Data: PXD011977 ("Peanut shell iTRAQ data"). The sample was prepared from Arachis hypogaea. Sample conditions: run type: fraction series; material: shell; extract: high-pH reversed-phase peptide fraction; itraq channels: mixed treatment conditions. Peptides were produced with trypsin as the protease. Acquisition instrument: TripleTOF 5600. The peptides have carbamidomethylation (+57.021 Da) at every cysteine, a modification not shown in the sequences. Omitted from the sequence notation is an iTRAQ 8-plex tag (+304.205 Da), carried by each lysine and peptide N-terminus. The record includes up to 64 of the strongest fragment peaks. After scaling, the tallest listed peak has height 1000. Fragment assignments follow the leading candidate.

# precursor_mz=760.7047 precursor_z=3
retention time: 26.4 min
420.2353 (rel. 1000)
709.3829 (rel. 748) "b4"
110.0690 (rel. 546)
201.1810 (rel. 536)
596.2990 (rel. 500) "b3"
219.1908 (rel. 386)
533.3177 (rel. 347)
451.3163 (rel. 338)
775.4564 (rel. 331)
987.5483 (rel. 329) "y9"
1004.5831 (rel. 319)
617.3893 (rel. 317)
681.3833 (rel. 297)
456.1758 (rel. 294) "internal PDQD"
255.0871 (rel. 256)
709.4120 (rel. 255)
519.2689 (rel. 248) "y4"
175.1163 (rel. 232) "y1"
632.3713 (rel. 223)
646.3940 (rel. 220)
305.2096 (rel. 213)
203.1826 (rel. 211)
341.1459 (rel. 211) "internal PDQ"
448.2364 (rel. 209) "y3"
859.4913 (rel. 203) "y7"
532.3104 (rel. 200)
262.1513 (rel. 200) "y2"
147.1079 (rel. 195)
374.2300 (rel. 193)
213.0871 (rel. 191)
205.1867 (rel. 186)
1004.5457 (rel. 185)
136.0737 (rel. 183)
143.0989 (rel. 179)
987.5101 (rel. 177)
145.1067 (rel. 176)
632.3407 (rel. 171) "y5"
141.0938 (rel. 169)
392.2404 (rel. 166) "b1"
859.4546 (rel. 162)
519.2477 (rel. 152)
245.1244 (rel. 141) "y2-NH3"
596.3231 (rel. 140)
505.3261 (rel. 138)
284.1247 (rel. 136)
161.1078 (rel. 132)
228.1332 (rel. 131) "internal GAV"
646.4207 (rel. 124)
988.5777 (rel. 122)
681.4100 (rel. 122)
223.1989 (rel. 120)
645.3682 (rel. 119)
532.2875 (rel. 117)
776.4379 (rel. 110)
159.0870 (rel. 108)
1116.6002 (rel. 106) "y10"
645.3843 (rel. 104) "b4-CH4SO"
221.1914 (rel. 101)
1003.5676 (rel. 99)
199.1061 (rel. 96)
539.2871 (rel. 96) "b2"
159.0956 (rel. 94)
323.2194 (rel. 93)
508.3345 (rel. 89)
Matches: {"SM(+15.99)GLPDQDEGAVQLAWSR": 0.99}
Molecular formula: C90[13C]7H154N27[15N]O33S | Calculated mass: 2279.1159 Da | Mass error: -10.4 ppm | Explained intensity: 29% | Bonds covered: 12 of 17 | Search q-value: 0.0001 | Observed mass: 2279.092 Da | Order taken from the database: P5-D8, G10-A11, V12-Q13